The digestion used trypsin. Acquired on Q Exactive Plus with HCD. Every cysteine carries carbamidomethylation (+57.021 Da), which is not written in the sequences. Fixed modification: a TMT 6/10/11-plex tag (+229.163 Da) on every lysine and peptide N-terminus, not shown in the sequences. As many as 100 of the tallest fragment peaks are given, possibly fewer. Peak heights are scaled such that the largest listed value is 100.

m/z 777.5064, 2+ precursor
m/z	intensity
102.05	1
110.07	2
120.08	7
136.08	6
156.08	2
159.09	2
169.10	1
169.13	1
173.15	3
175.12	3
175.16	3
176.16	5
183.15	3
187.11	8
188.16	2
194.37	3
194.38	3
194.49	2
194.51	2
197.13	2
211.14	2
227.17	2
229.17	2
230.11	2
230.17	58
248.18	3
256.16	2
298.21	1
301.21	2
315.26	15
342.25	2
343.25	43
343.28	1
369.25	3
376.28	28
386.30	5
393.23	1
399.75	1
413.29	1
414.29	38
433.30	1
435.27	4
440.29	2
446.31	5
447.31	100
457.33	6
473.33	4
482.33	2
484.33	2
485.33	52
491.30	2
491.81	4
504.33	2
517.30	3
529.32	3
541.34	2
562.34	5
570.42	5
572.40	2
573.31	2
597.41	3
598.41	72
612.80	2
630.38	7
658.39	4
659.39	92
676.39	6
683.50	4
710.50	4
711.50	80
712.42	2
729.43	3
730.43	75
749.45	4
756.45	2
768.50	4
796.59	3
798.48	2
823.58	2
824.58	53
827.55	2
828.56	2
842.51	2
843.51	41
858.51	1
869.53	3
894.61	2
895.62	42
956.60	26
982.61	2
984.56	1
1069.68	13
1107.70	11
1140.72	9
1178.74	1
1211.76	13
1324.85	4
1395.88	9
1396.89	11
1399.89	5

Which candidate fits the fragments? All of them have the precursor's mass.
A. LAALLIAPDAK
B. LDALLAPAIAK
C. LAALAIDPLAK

Answer A: LAALLIAPDAK. Matched b and y ions per candidate: 19 for A, 7 for B and 12 for C.

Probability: 99%
Explained peaks:
y1 376.28
y2 447.31
y3 562.34
y4 659.39
y5 730.43
y6 843.51
y7 956.60
y8 1069.68
y9 1140.72
y10 1211.76
b1 343.25
b2 414.29
b3 485.33
b4 598.41
b5 711.50
b6 824.58
b7 895.62
b9 1107.70
b10 1178.74
y5-18 712.42
a1 315.26
a2 386.30
a3 457.33
a4 570.42
a5 683.50
a6 796.59
prec-18(2+) 768.50
int AP 169.10
int LL 227.17
int AAL 256.16
int ALL 298.21
int AALL 369.25
intact tag 230.17